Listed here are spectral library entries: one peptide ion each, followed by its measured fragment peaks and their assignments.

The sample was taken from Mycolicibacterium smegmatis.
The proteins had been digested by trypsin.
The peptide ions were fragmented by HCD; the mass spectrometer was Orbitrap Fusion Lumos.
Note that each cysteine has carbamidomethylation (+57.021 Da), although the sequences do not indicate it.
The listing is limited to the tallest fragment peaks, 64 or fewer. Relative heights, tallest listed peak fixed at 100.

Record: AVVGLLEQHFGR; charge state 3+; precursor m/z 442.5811
143.117 100 a2
160.522 5
171.112 45 b2
175.118 6 y1
178.211 14
199.179 8
225.159 7
232.139 11 y2
243.133 9 internal LE
251.068 8
270.180 21 b3
284.195 10 internal GLL
378.181 7 y6-H2O^2+
379.207 24 y3
425.170 13
500.271 11 y8^2+
516.265 33 y4
528.780 28 y9^2+
578.315 8 y10^2+
627.298 8 y5-NH3
644.323 40 y5
696.389 4
756.344 6 y6-NH3
773.364 53 y6
886.449 29 y7
987.623 5
Confidence: 99%

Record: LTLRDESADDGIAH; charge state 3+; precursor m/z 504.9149
142.122 19
152.106 10
156.076 94 y1
167.055 25
178.210 12
187.143 41 a2
203.065 14
209.102 10 y2-H2O
215.138 32 b2
227.113 84 y2
239.094 9
299.061 32
301.058 23
382.244 10
390.197 16
397.218 32 y4
399.210 8 b7-H2O^2+
408.215 12 b7^2+
417.033 11
418.993 46
434.729 12 b8-H2O^2+
481.203 10
489.248 9
512.244 35 y5
592.253 27
592.380 18
627.271 50 y6
649.800 54 y12^2+
683.265 26
691.320 16 y13-H2O^2+
700.323 100 y13^2+
705.318 19
728.390 19 b6
787.356 22
797.411 15 b7-H2O
815.422 31 b7
886.454 12 b8
888.400 13
902.381 13
1060.456 6
1072.485 11
1143.520 19
1173.531 15 b11
1244.570 12
Confidence: 99%